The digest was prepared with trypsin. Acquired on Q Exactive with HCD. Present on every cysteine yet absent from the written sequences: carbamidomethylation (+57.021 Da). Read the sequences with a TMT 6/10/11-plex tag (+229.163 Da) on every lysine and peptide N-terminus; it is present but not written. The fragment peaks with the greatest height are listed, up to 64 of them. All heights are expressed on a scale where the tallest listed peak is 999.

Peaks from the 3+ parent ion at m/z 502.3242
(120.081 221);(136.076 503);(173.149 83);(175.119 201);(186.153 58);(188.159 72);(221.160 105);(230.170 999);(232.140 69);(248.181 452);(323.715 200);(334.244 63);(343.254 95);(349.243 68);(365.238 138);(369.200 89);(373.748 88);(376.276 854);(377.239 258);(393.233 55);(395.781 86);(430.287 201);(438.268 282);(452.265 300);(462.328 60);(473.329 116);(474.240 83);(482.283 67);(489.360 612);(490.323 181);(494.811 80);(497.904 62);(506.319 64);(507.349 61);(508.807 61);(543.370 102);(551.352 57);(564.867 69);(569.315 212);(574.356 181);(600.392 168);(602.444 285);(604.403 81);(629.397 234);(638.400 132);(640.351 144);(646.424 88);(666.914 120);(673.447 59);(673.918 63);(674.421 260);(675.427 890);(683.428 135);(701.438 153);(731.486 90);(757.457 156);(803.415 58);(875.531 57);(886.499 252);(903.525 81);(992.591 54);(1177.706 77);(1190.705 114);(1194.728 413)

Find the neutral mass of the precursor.
1503.951 Da, which is the difference m/z − 1.00728 multiplied by 3.

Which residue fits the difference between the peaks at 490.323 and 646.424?
Peak-to-peak difference 156.101; matches arginine (R), residue mass 156.101.

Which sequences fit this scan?
* FIRQEIIK | 99%

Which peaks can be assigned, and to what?
120.081 = imm(F) | 230.170 = tag ion | 323.715 = b3++ | 349.243 = a1 | 376.276 = y1 | 377.239 = b1 | 452.265 = b5++ | 462.328 = a2 | 489.360 = y2 | 490.323 = b2 | 508.807 = b6++ | 564.867 = y7++ | 602.444 = y3 | 629.397 = b3-NH3 | 646.424 = b3 | 731.486 = y4 | 757.457 = b4-NH3 | 875.531 = a5 | 886.499 = b5-NH3 | 903.525 = b5

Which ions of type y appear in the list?
y1, y2, y3, y4 and y7.

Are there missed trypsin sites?
1 missed, following R3.